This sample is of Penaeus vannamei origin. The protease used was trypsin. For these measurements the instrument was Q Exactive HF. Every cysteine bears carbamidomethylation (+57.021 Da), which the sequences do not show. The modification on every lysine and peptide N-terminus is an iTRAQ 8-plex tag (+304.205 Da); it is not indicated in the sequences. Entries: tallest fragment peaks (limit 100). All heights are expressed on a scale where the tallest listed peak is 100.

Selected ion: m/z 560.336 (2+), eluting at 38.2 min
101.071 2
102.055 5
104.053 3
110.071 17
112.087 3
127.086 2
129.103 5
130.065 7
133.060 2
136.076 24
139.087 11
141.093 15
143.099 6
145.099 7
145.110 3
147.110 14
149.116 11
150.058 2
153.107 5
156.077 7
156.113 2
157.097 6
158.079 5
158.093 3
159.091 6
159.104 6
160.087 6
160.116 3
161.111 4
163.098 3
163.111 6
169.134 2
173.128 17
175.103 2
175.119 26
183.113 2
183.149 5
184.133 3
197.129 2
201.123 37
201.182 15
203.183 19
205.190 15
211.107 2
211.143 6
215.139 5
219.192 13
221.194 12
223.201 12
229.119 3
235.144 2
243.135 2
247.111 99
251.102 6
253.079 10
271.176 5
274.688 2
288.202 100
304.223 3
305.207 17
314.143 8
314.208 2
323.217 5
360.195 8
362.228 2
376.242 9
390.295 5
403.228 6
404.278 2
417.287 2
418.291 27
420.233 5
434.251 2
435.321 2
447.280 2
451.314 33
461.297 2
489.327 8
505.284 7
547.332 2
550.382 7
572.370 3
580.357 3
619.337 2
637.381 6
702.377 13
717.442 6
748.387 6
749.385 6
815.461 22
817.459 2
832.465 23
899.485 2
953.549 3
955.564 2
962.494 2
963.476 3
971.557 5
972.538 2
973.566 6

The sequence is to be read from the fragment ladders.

Neutral mass 1118.657 Da (precursor m/z 560.336, 2+).

Reading from the C-terminal end, the y series starts at water plus a proton (19.018):
y1 175.119: +156.101 = R
y2 288.202: +113.083 = L/I
y3 403.228: +115.026 = D
y? 702.377: +299.149 = a gap, perhaps L/I + W
From the last y ion up to MH+: 417.29 = L/I with the terminal +304.21

In the b series, reading runs from the N-terminus and begins at a proton (1.007):
b1 418.291: +417.284 = L/I with the terminal +304.21
b2 489.327: +71.036 = A
b4 717.442: +228.115 = a gap, perhaps D + L/I, or E + V
b5 832.465: +115.023 = D
End of the b ladder to MH+ - H2O: 269.19 = a gap, perhaps L/I + R

Together the steps give LA{228.115}DLR, with each open stretch written as its mass. L = Leu or Ile.

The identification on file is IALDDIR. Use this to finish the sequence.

Gap 228.115 -> LD (228.111)
Peptide mass: 1118.660 Da (calculated).

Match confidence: good, 95%
Peaks accounted for:
288.202,y2
418.291,b1
175.119,y1
832.465,b5
702.377,y6
489.327,b2
717.442,b4
403.228,y3
271.176,y2-17
390.295,a1
112.087,imm R-17
158.093,y1-17